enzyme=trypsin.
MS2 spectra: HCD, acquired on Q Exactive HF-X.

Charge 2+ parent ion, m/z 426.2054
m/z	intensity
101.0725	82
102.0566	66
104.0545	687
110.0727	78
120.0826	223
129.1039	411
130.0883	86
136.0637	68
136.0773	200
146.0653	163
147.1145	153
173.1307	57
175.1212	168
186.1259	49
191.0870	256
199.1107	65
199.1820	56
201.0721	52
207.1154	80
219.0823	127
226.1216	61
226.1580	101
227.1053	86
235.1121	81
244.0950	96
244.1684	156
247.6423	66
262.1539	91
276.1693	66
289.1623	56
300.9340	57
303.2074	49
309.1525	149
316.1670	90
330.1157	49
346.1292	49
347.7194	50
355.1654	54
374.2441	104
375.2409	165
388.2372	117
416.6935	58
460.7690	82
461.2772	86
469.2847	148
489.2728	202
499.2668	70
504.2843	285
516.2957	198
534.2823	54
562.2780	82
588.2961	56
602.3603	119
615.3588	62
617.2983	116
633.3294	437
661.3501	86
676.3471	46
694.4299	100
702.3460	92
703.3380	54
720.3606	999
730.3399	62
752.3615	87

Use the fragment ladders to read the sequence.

Neutral precursor mass: 850.396 Da, from m/z 426.2054 at charge 2+.

In the y series, reading runs from the C-terminus and begins at water plus a proton (19.018):
y1 175.1212: +156.1034 = R
y2 262.1539: +87.0327 = S
y3 375.2409: +113.0870 = L/I
y4 504.2843: +129.0434 = E
y5 633.3294: +129.0451 = E
y6 720.3606: +87.0312 = S
The gap from the last y ion to the whole peptide (MH+) is 131.04, which corresponds to M

MSEELSR is the matched peptide, and its calculated mass is 850.385 Da. The steps do not tell L from I, so the letters chosen there are not shown by the ladders.

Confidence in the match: 0.99
Fragment assignments: 175.1212 (y1) | 262.1539 (y2) | 375.2409 (y3) | 504.2843 (y4) | 633.3294 (y5) | 720.3606 (y6) | 219.0823 (b2) | 702.3460 (y6-H2O) | 703.3380 (y6-NH3) | 201.0721 (b2-H2O) | 330.1157 (b3-H2O) | 191.0870 (a2) | 346.1292 (internal SEE) | 102.0566 (E immonium) | 104.0545 (M immonium)